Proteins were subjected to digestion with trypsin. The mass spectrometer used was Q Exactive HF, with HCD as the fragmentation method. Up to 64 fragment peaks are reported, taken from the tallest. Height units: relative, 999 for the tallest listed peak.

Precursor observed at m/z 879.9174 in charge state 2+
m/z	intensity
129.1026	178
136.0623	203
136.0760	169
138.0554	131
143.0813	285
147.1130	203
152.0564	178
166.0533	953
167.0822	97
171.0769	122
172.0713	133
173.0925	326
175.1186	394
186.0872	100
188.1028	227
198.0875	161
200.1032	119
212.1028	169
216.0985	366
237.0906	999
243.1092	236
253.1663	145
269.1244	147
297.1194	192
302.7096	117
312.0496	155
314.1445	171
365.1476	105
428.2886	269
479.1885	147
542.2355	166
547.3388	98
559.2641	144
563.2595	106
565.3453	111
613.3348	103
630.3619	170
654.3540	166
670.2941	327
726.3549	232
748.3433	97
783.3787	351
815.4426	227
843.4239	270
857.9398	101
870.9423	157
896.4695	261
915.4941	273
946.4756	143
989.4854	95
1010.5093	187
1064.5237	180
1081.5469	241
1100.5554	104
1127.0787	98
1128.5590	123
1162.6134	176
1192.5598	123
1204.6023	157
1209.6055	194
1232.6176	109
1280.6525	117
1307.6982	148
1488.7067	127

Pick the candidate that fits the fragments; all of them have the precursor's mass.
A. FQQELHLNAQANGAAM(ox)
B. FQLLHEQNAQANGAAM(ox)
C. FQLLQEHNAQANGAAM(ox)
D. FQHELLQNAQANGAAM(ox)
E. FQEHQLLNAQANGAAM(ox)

Result: E, FQEHQLLNAQANGAAM(ox). The number of matched b and y ions is 11 for A, 10 for B, 11 for C, 11 for D and 13 for E.

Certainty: near certain
Labelled peaks: 237.0906 (y2+) | 166.0533 (y1+) | 783.3787 (b6+) | 670.2941 (b5+) | 173.0925 (y2-CH4SO+) | 896.4695 (b7+) | 1081.5469 (b9+) | 243.1092 (internal-ANG) | 726.3549 (b13++) | 1209.6055 (b10+) | 1010.5093 (b8+) | 1064.5237 (b9-NH3+) | 314.1445 (internal-NAQ) | 542.2355 (b4+) | 479.1885 (y5+) | 1192.5598 (b10-NH3+) | 200.1032 (internal-GAA) | 1280.6525 (b11+) | 365.1476 (y4+)